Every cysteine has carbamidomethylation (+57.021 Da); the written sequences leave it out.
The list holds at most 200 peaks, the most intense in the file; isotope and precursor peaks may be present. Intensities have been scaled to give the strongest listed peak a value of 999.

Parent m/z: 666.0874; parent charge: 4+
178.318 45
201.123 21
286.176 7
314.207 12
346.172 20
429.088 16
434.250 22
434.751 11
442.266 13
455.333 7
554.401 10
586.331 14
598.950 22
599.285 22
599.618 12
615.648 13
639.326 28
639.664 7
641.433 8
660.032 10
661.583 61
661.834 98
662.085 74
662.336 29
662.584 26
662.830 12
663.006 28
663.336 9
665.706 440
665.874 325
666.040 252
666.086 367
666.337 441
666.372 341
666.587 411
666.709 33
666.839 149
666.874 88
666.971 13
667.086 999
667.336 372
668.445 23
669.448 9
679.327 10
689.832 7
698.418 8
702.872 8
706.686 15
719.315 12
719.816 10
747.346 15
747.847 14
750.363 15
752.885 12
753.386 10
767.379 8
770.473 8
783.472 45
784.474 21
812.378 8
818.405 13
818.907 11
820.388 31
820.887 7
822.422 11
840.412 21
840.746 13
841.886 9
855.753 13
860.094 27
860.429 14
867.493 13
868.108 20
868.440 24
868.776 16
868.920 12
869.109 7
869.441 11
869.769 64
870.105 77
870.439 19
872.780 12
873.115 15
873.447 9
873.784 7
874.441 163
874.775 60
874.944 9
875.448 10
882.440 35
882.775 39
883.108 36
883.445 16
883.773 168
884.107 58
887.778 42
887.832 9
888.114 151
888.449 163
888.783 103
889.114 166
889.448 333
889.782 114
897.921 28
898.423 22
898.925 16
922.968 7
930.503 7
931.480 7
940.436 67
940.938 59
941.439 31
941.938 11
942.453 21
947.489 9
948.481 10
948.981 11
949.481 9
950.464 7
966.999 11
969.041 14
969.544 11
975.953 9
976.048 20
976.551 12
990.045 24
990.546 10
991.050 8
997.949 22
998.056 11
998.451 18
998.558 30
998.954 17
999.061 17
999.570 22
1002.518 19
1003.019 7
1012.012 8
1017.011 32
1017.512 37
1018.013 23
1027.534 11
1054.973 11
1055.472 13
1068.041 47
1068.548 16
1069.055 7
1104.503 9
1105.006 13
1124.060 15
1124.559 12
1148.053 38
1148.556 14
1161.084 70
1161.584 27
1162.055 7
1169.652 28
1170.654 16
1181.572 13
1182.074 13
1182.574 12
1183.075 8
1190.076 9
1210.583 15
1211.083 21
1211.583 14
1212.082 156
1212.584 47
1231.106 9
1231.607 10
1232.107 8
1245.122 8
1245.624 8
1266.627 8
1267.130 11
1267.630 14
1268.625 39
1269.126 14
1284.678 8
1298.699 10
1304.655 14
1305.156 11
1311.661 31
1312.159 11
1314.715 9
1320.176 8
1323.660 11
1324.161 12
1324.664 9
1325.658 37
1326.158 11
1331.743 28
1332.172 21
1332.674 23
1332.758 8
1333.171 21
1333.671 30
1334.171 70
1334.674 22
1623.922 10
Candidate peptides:
- KPVLVGGDTPTSDGYMLFHDVDVAK: toss-up, 50%
- KPVIVGGDTPTSDGYMLFHDVDVAK: toss-up, 50%
These differ only by I and L, which have the same mass.
Precursor neutral mass: 2660.320 Da
Annotation for the first candidate:
897.921 → y16++
598.950 → y16+++
767.379 → z7+
1027.534 → z9+ +LF
689.832 → z12++ +GYM
747.346 → z13++ +D
940.436 → z17++
997.949 → z18++ +D
1054.973 → z20++ +GG
1104.503 → z21++ +V
1210.583 → z23++ +VL
867.493 → b9+
434.250 → b9++
455.333 → c4+
554.401 → c5+ +V
668.445 → c7+ +GG
783.472 → c8+ +D
1169.652 → c12+
1284.678 → c13+ +D
752.885 → c15++ +GY
818.405 → c16++ +M
948.481 → c18++ +LF
1017.011 → c19++ +H
1124.060 → c21++ +DV
1181.572 → c22++ +D
1231.106 → c23++ +V
1266.627 → c24++ +A
201.123 → y2-NH3+
661.583 → prec-H2O++++
661.834 → prec-NH3++++
666.086 → prec++++
887.778 → prec+++
434.751 → b9++ iso1
599.285 → y16+++ iso1
599.618 → y16+++ iso2
662.085 → prec-NH3++++ iso1
662.336 → prec-NH3++++ iso2
662.584 → prec-NH3++++ iso3
666.337 → prec++++ iso1
666.587 → prec++++ iso2
666.839 → prec++++ iso3
669.448 → c7+ iso1
747.847 → z13++ iso1
753.386 → c15++ iso1
784.474 → c8+ iso1
818.907 → c16++ iso1
898.423 → y16++ iso1
898.925 → y16++ iso2
940.938 → z17++ iso1
941.439 → z17++ iso2
941.938 → z17++ iso3
948.981 → c18++ iso1
949.481 → c18++ iso2
998.451 → z18++ iso1
998.954 → z18++ iso2
1017.512 → c19++ iso1
1018.013 → c19++ iso2
1055.472 → z20++ iso1
1105.006 → z21++ iso1
1124.559 → c21++ iso1
1170.654 → c12+ iso1
1182.074 → c22++ iso1
1182.574 → c22++ iso2
1183.075 → c22++ iso3
1211.083 → z23++ iso1
1211.583 → z23++ iso2
1231.607 → c23++ iso1
1232.107 → c23++ iso2
1267.130 → c24++ iso1
1267.630 → c24++ iso2

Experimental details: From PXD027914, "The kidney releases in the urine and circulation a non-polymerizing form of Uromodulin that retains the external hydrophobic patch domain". The sample: organism: Homo sapiens; method: Orbitrap Fusion Lumos, trypsin digest, EThcD. Protease: trypsin. Method used for fragmentation: EThcD.